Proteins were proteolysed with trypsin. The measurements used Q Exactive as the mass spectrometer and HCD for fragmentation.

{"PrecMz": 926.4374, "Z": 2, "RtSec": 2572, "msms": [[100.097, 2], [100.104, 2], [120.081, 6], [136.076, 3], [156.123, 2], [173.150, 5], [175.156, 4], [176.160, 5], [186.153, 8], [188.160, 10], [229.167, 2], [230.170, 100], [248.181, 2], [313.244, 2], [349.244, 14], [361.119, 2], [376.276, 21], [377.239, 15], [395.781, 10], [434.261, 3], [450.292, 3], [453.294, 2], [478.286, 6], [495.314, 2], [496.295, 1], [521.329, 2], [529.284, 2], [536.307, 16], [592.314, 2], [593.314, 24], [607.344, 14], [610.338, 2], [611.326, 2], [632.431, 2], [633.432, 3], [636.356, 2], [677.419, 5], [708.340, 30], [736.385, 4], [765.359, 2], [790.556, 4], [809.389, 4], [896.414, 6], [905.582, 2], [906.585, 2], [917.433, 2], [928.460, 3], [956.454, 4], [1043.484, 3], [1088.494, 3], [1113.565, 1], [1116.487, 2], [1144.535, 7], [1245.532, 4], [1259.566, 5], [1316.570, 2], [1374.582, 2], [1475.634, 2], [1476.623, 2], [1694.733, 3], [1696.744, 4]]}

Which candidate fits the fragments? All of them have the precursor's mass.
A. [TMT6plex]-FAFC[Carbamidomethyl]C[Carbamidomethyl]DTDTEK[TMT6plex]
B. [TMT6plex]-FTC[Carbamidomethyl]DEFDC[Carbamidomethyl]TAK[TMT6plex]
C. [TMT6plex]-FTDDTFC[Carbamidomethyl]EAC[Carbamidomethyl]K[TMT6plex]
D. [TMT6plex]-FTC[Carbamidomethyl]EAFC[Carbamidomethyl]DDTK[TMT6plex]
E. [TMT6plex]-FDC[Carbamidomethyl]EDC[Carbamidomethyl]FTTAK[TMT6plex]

Answer: C ([TMT6plex]-FTDDTFC[Carbamidomethyl]EAC[Carbamidomethyl]K[TMT6plex]). Count of matched b and y ions: 4 for A, 6 for B, 19 for C, 6 for D and 4 for E.

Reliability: very high
Identified fragments:
cleaved tag: 230.17
b4: 708.34
b3: 593.31
y1: 376.28
y2: 536.31
b1: 377.24
y3: 607.34
a1: 349.24
y7: 1144.54
b2: 478.29
y5: 896.41
immonium F: 120.08
y8: 1259.57
b5: 809.39
b8: 1245.53
y4: 736.39
b6: 956.45
a6: 928.46
y6: 1043.48
a2: 450.29
a7: 1088.49
y9: 1374.58
parent-H2O^2+: 917.43
b7: 1116.49
y10: 1475.63
int. C[Carbamidomethyl]EA: 361.12
b9: 1316.57